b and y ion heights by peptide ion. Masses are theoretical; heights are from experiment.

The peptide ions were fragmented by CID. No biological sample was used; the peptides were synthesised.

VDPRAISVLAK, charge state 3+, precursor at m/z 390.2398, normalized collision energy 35
(215.103, 18) b2
(215.655, 2) y4++
(326.692, 2) b6++
(477.808, 100) y9++
(517.334, 2) y5
(535.322, 7) y10++

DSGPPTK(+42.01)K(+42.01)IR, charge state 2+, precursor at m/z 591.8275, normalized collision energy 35
(175.119, 4) y1
(288.203, 6) y2
(357.140, 3) b4
(413.761, 2) y6++
(458.309, 12) y3
(462.287, 100) y7++
(490.798, 100) y8++
(534.314, 10) y9++
(555.241, 2) b6
(628.414, 7) y4
(725.346, 6) b7
(729.462, 3) y5
(826.515, 17) y6
(895.452, 5) b8
(923.567, 5) y7
(980.589, 1) y8
(1008.536, 13) b9

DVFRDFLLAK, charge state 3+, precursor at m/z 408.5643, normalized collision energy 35
(147.113, 2) y1
(215.103, 13) b2
(218.150, 1) y2
(222.663, 1) y4++
(331.234, 9) y3
(390.687, 3) b6++
(431.761, 3) y7++
(444.318, 5) y4
(447.229, 6) b7++
(503.771, 1) b8++
(505.295, 100) y8++
(780.367, 1) b6

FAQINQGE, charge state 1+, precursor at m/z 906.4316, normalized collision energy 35
(333.140, 6) y3
(347.171, 14) b3
(447.183, 41) y4
(460.255, 18) b4
(560.267, 26) y5
(574.298, 37) b5
(688.326, 32) y6
(702.357, 100) b6
(759.363, 34) y7